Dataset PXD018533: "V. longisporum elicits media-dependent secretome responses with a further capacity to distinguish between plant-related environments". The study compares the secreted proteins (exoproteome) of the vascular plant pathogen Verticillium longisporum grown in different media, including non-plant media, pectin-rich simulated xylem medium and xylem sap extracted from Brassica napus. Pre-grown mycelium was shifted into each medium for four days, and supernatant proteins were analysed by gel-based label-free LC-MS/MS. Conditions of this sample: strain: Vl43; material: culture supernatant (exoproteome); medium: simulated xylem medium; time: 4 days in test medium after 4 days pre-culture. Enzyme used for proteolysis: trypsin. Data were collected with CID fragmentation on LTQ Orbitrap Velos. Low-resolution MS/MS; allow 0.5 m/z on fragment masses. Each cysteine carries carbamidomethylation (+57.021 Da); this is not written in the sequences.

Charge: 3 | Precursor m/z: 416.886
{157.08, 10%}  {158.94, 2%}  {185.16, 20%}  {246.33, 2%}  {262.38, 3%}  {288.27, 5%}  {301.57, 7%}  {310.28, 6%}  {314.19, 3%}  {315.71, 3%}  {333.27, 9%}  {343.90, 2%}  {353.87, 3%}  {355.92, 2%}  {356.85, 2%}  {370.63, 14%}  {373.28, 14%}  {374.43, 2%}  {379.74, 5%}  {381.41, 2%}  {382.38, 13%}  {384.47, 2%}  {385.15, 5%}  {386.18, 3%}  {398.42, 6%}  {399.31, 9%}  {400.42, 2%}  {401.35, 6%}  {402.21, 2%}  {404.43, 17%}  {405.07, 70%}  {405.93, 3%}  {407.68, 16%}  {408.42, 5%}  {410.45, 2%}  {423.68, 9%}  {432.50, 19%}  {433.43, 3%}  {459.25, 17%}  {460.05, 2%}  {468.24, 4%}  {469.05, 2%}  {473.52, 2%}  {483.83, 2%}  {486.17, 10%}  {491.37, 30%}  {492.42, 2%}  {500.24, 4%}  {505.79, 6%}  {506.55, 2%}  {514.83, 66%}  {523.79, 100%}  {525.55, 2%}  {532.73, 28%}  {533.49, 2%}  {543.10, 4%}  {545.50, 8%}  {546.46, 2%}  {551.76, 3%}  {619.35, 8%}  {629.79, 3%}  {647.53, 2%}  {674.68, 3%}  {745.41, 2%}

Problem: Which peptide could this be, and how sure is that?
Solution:
1. ALEATGSQSGTVK - 99%

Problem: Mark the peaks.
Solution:
* 404.43 = y4
* 491.37 = y5
* 619.35 = y6
* 310.28 = y6 2+
* 353.87 = y7 2+
* 382.38 = y8 2+
* 432.50 = y9 2+
* 532.73 = y11 2+
* 185.16 = b2
* 314.19 = b3
* 385.15 = b4
* 486.17 = b5
* 373.28 = y8-H2O 2+
* 459.25 = y10-H2O 2+
* 523.79 = y11-H2O 2+
* 370.63 = b8-H2O 2+
* 157.08 = a2
* 423.68 = b9 2+ or y9-H2O 2+
* 492.42 = y5 iso1

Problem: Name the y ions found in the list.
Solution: y4, y5, y6, y7, y8, y9 and y11.

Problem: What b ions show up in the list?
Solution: b2, b3, b4 and b5.

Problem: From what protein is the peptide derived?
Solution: Peptidyl-prolyl cis-trans isomerase (BN1723_014158, A0A0G4M2X5), residues 226 to 238 (not unique: other genes encoding it, 5).